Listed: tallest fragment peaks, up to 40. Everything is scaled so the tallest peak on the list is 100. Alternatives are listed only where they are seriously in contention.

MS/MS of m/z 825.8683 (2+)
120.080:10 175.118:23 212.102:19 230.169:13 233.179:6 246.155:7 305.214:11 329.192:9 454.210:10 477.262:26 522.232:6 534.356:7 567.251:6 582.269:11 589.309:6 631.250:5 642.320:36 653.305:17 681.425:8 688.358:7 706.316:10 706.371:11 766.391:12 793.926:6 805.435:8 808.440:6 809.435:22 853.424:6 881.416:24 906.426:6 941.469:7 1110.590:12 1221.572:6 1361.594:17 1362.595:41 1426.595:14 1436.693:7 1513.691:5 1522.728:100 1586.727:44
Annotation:
- y1, 175.118
- y2, 246.155
- y4, 522.232
- b1, 454.210
- b2, 582.269
- b3, 653.305
- b4, 766.391
- b5, 881.416
- y3-CH4SO, 329.192
- y6-CH4SO, 706.316
- a5, 853.424
- cleaved tag, 305.214
Match: [+304.2071]-C[+45.9877]QALDM[+15.9949]TEM[+15.9949]AR [0.90]
Taxon: Mus musculus
Observed mass: 1649.722 Da

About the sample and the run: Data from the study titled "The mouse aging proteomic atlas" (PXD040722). The material is from Mus musculus. Conditions of this sample: strain: C57BL/6J; genotype: wild type; mixed in run: ages 6, 15, 24 and 30 months. For digestion, trypsin was used. Spectra from Orbitrap Fusion Lumos.